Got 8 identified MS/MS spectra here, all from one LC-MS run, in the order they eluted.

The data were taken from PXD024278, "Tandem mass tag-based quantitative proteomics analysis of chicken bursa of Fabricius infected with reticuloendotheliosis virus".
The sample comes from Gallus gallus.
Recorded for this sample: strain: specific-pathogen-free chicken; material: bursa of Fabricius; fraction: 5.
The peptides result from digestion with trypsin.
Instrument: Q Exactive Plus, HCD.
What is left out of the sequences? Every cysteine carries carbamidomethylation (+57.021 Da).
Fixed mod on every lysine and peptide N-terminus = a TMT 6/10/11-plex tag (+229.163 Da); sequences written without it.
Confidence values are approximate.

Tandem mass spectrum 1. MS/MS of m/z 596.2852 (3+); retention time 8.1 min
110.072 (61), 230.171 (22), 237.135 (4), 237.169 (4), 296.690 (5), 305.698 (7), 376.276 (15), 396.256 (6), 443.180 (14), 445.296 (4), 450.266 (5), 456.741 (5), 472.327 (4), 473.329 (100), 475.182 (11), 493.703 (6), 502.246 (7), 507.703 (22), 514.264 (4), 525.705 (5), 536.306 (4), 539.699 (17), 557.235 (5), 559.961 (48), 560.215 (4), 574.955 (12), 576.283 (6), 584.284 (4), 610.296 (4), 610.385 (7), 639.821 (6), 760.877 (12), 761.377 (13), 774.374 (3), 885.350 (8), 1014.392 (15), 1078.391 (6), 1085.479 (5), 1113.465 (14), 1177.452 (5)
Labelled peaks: 376.276 y1 +K, 473.329 y2 +P, 237.169 y2++, 610.385 y3 +H, 305.698 y3++, 514.264 b2 +M[Oxidation]H, 475.182 b5++ +CCD, 1078.391 b6 +E, 539.699 b6++, 1177.452 b7 +V, 450.266 b2-CH4SO, 610.296 b3-CH4SO, 885.350 b5-CH4SO, 1014.392 b6-CH4SO, 1113.465 b7-CH4SO, 574.955 p-CH4SO+++, 237.135 internal VH, 110.072 Imm-H, 230.171 tag ion
First choice: M[Oxidation]HCCDEVHPK - confident, 99%
Intensity explained: 63%; Observed mass: 1785.834 Da

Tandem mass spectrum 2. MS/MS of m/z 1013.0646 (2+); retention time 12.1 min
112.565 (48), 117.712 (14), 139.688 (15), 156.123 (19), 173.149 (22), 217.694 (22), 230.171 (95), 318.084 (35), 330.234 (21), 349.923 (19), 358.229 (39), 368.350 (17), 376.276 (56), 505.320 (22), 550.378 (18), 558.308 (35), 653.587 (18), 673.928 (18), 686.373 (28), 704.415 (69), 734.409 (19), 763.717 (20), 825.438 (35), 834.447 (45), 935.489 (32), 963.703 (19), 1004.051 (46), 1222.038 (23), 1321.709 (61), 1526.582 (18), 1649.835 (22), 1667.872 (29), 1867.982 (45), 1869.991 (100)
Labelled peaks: 376.276 y1 +K, 505.320 y2 +E, 704.415 y4 +QA, 734.409 y8++, 1667.872 y10 +AE, 834.447 y10++, 358.229 b1 +Q, 558.308 b3 +AE, 686.373 b4 +Q, 1321.709 b7 +YKD, 1649.835 b10 +QAE, 825.438 b10++, 330.234 a1, 1004.051 p-H2O++, 230.171 tag ion
First choice: QAEQYKDQAEK - confident, 98%
Intensity explained: 54%; Observed mass: 2024.115 Da

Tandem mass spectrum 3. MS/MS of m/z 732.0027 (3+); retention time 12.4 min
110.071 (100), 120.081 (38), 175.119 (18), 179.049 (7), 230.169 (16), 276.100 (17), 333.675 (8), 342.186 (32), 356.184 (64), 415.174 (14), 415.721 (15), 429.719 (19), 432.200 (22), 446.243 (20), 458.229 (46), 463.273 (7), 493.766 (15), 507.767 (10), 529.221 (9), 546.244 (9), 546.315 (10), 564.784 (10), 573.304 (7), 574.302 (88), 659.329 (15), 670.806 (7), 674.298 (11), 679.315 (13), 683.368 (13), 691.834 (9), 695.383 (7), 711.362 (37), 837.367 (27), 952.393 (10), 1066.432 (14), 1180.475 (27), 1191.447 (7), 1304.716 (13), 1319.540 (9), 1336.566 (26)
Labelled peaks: 175.119 y1 +R, 432.200 y3 +PC, 546.244 y4 +N, 674.298 y5 +Q, 837.367 y6 +Y, 952.393 y7 +D, 1066.432 y8 +N, 1180.475 y9 +N, 1336.566 y11 +GV, 446.243 b2 +SE, 574.302 b3 +Q, 711.362 b4 +H, 356.184 b4++, 429.719 b5++ +F, 458.229 b6++ +G, 507.767 b7++ +V, 564.784 b8++ +N, 679.315 b10++ +ND, 415.174 y3-NH3, 529.221 y4-NH3, 1319.540 y11-NH3, 670.806 b10-NH3++, 683.368 a4, 110.071 Imm-H, 120.081 Imm-F, 230.169 tag ion
First choice: SEQHFGVNNDYQNPCR - confident, 99%
Intensity explained: 80%; Observed mass: 2192.986 Da

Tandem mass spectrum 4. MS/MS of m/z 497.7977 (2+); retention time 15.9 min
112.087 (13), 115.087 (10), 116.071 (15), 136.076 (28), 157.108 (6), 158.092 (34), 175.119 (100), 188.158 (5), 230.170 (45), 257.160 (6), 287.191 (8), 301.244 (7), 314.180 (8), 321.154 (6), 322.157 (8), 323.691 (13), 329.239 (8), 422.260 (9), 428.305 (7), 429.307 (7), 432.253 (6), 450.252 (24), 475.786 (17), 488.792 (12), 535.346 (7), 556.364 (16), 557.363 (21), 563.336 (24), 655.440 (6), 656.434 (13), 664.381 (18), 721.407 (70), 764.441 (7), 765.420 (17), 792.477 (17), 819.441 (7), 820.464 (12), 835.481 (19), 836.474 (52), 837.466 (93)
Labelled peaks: 175.119 y1 +R, 432.253 y4 +TGV, 287.191 b1 +G, 450.252 b2 +Y, 563.336 b3 +L, 664.381 b4 +T, 721.407 b5 +G, 820.464 b6 +V, 157.108 y1-H2O, 158.092 y1-NH3, 257.160 y2-NH3, 314.180 y3-NH3, 422.260 a2, 535.346 a3, 792.477 a6, 488.792 p-H2O++, 112.087 Imm-R-NH3, 136.076 Imm-Y, 230.170 tag ion
First choice: GYLTGVR - confident, 98%
Intensity explained: 56%; Observed mass: 993.581 Da

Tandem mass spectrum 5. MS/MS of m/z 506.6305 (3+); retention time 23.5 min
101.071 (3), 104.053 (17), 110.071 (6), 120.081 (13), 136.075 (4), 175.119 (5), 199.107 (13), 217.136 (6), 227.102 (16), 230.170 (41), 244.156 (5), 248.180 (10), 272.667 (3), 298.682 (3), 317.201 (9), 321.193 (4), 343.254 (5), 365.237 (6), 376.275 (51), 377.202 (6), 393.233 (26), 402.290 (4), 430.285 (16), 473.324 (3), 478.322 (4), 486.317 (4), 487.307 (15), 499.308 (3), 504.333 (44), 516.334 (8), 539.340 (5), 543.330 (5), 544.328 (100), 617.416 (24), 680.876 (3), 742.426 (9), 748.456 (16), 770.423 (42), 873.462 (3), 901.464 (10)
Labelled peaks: 376.275 y1 +K, 504.333 y2 +Q, 617.416 y3 +L, 748.456 y4 +M, 317.201 b1 +S, 430.285 b2 +L, 544.328 b3 +N, 770.423 b5 +PE, 901.464 b6 +M, 487.307 y2-NH3, 244.156 y2-NH3++, 402.290 a2, 516.334 a3, 742.426 a5, 873.462 a6, 199.107 internal PE-CO, 227.102 internal PE, 101.071 Imm-Q, 104.053 Imm-M, 230.170 tag ion
First choice: SLNPEMLQK - confident, 99%
Intensity explained: 78%; Observed mass: 1516.870 Da

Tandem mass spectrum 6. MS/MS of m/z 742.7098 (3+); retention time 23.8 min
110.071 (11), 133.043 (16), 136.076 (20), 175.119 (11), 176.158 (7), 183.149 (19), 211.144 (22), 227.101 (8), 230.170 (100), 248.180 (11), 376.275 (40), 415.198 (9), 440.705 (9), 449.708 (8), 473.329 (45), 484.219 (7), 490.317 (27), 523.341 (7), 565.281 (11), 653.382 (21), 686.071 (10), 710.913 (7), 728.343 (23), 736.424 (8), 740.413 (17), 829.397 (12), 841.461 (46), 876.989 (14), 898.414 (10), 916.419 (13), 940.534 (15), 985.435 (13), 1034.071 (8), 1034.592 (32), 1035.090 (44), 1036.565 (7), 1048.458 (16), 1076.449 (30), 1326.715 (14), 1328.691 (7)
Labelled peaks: 376.275 y1 +K, 490.317 y2 +N, 653.382 y3 +Y, 740.413 y4 +S, 841.461 y5 +T, 940.534 y6 +V, 565.281 b3 +YDG, 728.343 b4 +Y, 829.397 b5 +T, 916.419 b6 +S, 1076.449 b7 +C, 898.414 b6-H2O, 1048.458 a7, 133.043 Imm-C(cam), 136.076 Imm-Y, 230.170 tag ion
First choice: YDGYTSCPLVTSYNK - confident, 99%
Intensity explained: 55%; Observed mass: 2225.108 Da

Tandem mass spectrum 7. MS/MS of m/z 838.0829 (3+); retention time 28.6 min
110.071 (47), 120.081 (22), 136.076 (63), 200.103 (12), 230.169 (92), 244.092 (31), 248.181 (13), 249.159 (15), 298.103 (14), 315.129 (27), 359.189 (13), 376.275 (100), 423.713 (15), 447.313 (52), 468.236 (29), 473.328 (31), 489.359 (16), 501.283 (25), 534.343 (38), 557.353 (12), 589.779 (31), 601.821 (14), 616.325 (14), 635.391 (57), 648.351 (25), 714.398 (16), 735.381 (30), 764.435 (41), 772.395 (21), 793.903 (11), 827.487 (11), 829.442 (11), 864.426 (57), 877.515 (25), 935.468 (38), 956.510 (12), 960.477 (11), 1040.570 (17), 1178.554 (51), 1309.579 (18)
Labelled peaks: 376.275 y1 +K, 447.313 y2 +A, 534.343 y3 +S, 635.391 y4 +T, 764.435 y5 +E, 877.515 y6 +L, 1040.570 y7 +Y, 501.283 b3 +AAE, 648.351 b4 +F, 735.381 b5 +S, 864.426 b6 +E, 935.468 b7 +A, 1178.554 b9 +QD, 1309.579 b10 +M, 200.103 internal AQ, 244.092 internal QD, 315.129 internal AQD, 120.081 Imm-F, 136.076 Imm-Y, 230.169 tag ion
First choice: AAEFSEAQDMYYLETSAK - confident, 99%
Intensity explained: 70%; Observed mass: 2511.227 Da

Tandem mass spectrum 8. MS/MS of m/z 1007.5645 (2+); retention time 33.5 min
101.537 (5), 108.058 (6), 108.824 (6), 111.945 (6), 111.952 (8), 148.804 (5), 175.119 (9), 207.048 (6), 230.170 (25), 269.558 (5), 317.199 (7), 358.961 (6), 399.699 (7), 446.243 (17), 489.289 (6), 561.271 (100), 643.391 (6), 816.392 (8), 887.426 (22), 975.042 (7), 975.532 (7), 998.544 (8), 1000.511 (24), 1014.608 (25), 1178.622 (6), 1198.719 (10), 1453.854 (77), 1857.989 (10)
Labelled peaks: 175.119 y1 +R, 1014.608 y9, 1198.719 y11 +AL, 1453.854 y14 +PSA, 317.199 b1 +S, 446.243 b2 +E, 561.271 b3 +D, 816.392 b6 +PSA, 887.426 b7 +A, 1000.511 b8 +L, 1178.622 b10-H2O, 998.544 p-H2O++, 230.170 tag ion
First choice: SEDPSAALPVFQAALLR - probable, 90%
Intensity explained: 78%; Observed mass: 2013.114 Da